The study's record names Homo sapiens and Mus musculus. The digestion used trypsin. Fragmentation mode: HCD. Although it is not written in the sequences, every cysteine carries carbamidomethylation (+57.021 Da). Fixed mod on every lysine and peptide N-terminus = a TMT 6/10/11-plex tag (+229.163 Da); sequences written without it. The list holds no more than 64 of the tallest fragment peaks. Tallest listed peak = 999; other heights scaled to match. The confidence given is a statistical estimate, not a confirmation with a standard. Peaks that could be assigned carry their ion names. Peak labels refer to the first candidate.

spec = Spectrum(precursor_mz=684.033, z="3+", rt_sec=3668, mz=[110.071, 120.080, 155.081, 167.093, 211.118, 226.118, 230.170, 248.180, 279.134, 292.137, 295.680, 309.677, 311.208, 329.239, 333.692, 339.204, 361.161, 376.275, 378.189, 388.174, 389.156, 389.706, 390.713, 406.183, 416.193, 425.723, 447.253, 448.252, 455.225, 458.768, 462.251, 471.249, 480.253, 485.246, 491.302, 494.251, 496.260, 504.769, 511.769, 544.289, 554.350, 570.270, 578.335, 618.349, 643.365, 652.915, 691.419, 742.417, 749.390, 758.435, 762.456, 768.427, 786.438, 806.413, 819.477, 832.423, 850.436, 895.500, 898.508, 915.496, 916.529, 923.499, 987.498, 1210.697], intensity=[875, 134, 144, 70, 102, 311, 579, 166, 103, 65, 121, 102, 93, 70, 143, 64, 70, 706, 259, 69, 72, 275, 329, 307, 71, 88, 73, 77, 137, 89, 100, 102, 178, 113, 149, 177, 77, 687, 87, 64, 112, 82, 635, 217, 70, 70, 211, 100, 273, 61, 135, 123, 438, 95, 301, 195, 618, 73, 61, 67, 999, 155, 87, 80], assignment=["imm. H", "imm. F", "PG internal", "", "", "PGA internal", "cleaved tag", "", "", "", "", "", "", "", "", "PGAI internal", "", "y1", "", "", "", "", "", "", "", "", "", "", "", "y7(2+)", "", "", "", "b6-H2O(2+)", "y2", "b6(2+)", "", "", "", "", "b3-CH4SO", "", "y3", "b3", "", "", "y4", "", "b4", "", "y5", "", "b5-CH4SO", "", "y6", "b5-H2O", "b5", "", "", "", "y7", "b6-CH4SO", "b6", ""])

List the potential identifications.
1) M[+15.9949]QIMTHFPGAISDK	0.99

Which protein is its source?
D-beta-hydroxybutyrate dehydrogenase, mitochondrial (Bdh1, Q80XN0, Mus musculus), residues 326 to 339.

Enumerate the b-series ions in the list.
b3, b4, b5 and b6.

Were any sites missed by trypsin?
The peptide contains none.